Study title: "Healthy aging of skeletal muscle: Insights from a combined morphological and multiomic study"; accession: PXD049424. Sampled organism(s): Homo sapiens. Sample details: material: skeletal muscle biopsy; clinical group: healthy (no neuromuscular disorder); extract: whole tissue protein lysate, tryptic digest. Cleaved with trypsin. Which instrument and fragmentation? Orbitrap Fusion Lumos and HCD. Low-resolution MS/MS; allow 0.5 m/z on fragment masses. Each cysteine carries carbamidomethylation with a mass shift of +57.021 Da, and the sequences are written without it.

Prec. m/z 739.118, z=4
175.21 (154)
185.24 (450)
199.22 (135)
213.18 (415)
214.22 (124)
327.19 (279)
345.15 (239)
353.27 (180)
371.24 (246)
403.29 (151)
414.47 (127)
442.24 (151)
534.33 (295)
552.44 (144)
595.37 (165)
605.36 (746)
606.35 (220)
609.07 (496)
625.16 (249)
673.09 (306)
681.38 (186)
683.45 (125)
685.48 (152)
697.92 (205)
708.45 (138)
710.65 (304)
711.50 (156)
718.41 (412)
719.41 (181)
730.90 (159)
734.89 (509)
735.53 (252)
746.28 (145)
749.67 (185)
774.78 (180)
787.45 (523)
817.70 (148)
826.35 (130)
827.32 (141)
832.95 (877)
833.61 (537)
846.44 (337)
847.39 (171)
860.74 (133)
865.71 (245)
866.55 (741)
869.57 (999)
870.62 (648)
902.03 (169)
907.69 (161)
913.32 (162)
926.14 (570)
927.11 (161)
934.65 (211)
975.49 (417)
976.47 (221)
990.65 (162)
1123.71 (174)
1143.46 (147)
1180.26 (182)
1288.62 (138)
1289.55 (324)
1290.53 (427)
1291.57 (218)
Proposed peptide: DTQIHLDDALRSQEDLKEQLAMVER
Estimated probability: 0.45
Competing matches: DTQLHLDDALRSQEDLKEQLAMVER (prob. 0.45)
These differ only by I and L, which have the same mass.
Neutral mass: 2952.443 Da
Identified fragments under the best match:
y1: 175.21
b3-H2O: 327.19
b3: 345.15
y3: 403.29
y4: 534.33
y9++: 552.44
b5: 595.37
y5: 605.36
y5 13C: 606.35
y10++: 609.07
y17+++: 673.09
b12++: 683.45
b6: 708.45
y6: 718.41
y6 13C: 719.41
y12++: 730.90
precursor-H2O++++: 734.89
b19+++: 746.28
y19+++: 749.67
y20+++: 787.45
y21+++: 832.95
y7: 846.44
y7 13C: 847.39
b15++: 869.57
y23+++: 913.32
b16++: 926.14
y8: 975.49
y8 13C: 976.47
y19++: 1123.71
y20++: 1180.26